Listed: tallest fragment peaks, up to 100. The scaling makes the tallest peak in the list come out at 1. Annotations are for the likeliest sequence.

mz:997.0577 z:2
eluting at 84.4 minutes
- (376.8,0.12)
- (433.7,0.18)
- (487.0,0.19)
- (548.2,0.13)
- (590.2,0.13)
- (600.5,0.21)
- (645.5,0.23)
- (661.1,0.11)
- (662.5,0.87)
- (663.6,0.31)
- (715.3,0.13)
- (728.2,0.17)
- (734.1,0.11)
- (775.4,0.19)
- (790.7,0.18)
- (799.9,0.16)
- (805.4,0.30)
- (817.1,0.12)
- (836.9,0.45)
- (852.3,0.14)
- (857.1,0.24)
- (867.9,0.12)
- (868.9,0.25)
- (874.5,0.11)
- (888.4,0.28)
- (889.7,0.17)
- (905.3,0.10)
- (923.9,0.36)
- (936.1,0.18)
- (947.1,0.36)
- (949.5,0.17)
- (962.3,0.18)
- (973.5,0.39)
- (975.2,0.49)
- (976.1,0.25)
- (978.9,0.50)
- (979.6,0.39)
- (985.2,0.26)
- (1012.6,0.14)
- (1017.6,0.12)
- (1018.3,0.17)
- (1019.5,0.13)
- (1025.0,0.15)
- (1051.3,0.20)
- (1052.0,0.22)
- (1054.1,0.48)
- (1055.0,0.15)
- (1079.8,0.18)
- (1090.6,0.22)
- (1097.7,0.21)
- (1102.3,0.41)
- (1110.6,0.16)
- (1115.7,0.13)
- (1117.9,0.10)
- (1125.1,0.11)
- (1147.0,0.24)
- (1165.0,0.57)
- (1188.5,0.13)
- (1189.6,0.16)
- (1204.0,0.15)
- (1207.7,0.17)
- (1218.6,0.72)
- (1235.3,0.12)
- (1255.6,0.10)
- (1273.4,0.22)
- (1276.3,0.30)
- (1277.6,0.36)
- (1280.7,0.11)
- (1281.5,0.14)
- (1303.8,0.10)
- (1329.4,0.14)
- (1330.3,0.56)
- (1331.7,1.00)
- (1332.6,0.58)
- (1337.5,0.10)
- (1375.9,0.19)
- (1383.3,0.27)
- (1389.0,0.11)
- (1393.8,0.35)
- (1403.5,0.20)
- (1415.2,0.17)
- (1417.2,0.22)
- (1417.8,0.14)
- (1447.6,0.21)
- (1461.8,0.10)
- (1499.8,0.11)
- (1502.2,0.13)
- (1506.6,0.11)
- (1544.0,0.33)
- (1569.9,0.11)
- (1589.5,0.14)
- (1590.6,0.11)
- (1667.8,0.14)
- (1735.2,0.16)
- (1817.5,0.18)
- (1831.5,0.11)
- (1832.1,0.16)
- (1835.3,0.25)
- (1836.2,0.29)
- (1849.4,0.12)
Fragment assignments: 645.5 (y3-17), 662.5 (y3), 663.6 (y3 M+1), 775.4 (y4), 790.7 (b4), 1090.6 (y7), 1218.6 (b8), 1331.7 (b9)
Leading candidate: (tmtpro)-LQDEIDEALPNK(tmtpro)
Probability: 99%
Competing matches: none in contention
Modifications: a TMTpro tag on the N-terminus and a TMTpro tag on K12
Theoretical neutral mass: 1992.1025 Da
Backbone bonds with an ion: 4 of 11
Protein match: Cytochrome P450 3A11 (Cyp3a11, Q64459)
Protein positions: 332-343
Neutral mass: 1992.101 Da

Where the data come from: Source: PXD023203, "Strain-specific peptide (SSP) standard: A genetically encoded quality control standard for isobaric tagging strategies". organism=Mus musculus. Conditions of this sample: material: liver; mixed channels: liver from 8 mouse strains (129S1/SvImJ, A/J, C57BL/6J, CAST/EiJ, NOD/ShiLtJ, NZO/HlLtJ, PWK/PhJ, WSB/EiJ). Protease for the digest: trypsin. The peptide ions were fragmented by CID; the mass spectrometer was Orbitrap Eclipse. Fragments were measured at unit resolution, so match them within 0.5 m/z.